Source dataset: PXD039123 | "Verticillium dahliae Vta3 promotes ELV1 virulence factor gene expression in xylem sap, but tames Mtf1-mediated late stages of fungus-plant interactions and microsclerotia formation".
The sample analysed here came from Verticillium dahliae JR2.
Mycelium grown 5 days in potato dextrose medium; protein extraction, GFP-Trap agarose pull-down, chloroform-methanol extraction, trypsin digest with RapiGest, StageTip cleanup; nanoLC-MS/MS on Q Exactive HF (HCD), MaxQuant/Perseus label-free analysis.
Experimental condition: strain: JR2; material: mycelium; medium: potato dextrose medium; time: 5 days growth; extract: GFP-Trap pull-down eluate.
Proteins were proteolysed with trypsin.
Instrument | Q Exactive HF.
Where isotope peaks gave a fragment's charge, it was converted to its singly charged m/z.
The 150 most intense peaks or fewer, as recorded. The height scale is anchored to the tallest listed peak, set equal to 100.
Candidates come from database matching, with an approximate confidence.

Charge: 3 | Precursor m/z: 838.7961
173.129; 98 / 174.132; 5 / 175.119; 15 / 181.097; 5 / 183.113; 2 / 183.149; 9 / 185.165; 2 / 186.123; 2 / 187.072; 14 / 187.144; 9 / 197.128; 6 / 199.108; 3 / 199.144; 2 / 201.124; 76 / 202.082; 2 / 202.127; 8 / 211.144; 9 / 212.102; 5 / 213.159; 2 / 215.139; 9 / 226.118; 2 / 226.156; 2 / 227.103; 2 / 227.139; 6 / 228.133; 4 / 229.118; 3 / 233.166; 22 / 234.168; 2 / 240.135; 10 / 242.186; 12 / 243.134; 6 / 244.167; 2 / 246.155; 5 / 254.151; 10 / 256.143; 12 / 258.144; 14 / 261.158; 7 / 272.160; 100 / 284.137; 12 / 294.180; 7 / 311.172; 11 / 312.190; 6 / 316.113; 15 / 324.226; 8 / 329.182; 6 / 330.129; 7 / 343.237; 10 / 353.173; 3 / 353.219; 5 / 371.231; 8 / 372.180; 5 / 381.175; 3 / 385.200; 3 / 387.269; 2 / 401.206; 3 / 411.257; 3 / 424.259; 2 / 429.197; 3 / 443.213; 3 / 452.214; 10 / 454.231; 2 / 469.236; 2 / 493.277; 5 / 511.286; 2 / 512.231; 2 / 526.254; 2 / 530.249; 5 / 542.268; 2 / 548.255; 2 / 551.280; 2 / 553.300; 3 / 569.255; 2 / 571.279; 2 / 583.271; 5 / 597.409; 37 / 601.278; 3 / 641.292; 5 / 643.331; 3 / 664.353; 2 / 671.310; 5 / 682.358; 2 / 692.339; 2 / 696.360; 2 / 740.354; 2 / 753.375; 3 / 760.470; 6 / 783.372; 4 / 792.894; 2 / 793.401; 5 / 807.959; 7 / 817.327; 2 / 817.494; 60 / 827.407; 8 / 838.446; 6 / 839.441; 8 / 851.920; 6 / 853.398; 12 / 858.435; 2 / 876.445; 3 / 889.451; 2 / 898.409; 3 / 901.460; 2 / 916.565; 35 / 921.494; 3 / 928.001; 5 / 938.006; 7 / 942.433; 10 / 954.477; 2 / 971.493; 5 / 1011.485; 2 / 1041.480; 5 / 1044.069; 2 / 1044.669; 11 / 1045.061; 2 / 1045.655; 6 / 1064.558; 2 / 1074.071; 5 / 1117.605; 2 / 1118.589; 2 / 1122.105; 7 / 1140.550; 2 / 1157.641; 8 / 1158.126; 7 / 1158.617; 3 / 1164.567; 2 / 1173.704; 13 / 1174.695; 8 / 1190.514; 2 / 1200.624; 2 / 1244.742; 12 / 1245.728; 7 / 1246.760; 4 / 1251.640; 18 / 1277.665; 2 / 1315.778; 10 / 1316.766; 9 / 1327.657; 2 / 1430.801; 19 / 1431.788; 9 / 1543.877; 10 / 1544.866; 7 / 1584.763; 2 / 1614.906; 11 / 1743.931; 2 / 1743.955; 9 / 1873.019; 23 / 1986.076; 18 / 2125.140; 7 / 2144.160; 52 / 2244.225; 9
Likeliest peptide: SIAVGTIEEALDAAEKVGYPIIVR
P(correct): 0.99
Lower-ranked matches: none
Modified residues: none; Monoisotopic mass: 2513.3741 Da; Error: -3.0 ppm; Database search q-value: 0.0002; Observed mass: 2513.366 Da
Labelled peaks: 175.119 -> y(1); 387.269 -> y(3); 597.409 -> y(5); 760.470 -> y(6); 817.494 -> y(7); 916.565 -> y(8); 1044.669 -> y(9); 1173.704 -> y(10); 1244.742 -> y(11); 1315.778 -> y(12); 1430.801 -> y(13); 1543.877 -> y(14); 1614.906 -> y(15); 807.959 -> y(15)²⁺; 1743.955 -> y(16); 1873.019 -> y(17); 1986.076 -> y(18); 1044.069 -> y(19)²⁺; 2144.160 -> y(20); 1122.105 -> y(21)²⁺; 1157.641 -> y(22)²⁺; 201.124 -> b(2); 272.160 -> b(3); 371.231 -> b(4); 971.493 -> b(10); 1064.558 -> b(21)²⁺; 928.001 -> y(17)-H2O²⁺; 183.113 -> b(2)-H2O; 254.151 -> b(3)-H2O; 353.219 -> b(4)-H2O; 511.286 -> b(6)-H2O; 173.129 -> a(2); 244.167 -> a(3); 343.237 -> a(4); 183.149 -> internal-PI-CO; 185.165 -> internal-IV-CO; 187.072 -> internal-DA; 187.144 -> internal-TI-CO; 197.128 -> internal-TI-H2O; 211.144 -> internal-PI; 213.159 -> internal-IV; 215.139 -> internal-TI; 228.133 -> internal-AVG; 229.118 -> internal-LD; 240.135 -> internal-EK-H2O; 243.134 -> internal-IE; 258.144 -> internal-EK; 311.172 -> internal-AEK-H2O; 324.226 -> internal-PII; 329.182 -> internal-AEK; 330.129 -> internal-EEA; 372.180 -> internal-IEE; 401.206 -> internal-GTIE; 429.197 -> internal-EALD; 443.213 -> internal-IEEA; 174.132 -> a(2) 13C; 202.127 -> b(2) 13C